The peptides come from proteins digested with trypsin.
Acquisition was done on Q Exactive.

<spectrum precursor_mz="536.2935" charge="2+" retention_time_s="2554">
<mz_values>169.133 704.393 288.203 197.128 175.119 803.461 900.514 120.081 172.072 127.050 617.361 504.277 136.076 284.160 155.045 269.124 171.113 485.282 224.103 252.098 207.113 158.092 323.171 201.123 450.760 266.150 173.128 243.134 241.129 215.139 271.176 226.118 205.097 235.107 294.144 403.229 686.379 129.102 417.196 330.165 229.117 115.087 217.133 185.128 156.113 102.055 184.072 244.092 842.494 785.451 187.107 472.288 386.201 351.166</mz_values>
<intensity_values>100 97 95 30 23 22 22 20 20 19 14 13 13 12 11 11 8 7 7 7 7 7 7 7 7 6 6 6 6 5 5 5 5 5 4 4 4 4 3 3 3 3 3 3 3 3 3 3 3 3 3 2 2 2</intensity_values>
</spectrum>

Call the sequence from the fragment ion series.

A neutral mass of 1070.572 Da follows from the precursor at m/z 536.2935 with charge 2+.

From a start of water plus a proton (19.018), the y ions read from the C-terminal end:
y1 175.119: +156.101 = R
y2 288.203: +113.084 = L/I
y3 403.229: +115.026 = D
y4 504.277: +101.048 = T
y5 617.361: +113.084 = L/I
y6 704.393: +87.032 = S
y7 803.461: +99.068 = V
y8 900.514: +97.053 = P
What remains between the final y ion and the whole peptide (MH+)? 171.07 = a gap that could be G + N

b series, read from the N-terminus, beginning at a proton (1.007):
b2 172.072: +171.065 = a gap that could be G + N
b3 269.124: +97.052 = P

The steps fix {171.065}PVSLTDLR, where a mass stands for residues that they leave open. Each L may be isoleucine.

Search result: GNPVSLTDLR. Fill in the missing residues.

171.065 = GN (calculated 171.064)
Peptide mass: 1070.572 Da (calculated).

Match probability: 99%
Annotated peaks: 155.045 -> b2-NH3, 158.092 -> y1-NH3, 169.133 -> int PV-CO, 172.072 -> b2, 173.128 -> int SL-CO, 175.119 -> y1, 187.107 -> int VS, 197.128 -> int PV, 201.123 -> int SL, 215.139 -> int LT, 229.117 -> int DL, 241.129 -> a3, 252.098 -> b3-NH3, 266.150 -> int PVS-H2O, 269.124 -> b3, 271.176 -> y2-NH3, 284.160 -> int PVS, 288.203 -> y2, 330.165 -> int LTD, 351.166 -> b4-NH3, 386.201 -> y3-NH3, 403.229 -> y3, 417.196 -> int SLTD, 450.760 -> y8++, 504.277 -> y4, 617.361 -> y5, 686.379 -> y6-H2O, 704.393 -> y6, 785.451 -> y7-H2O, 803.461 -> y7, 900.514 -> y8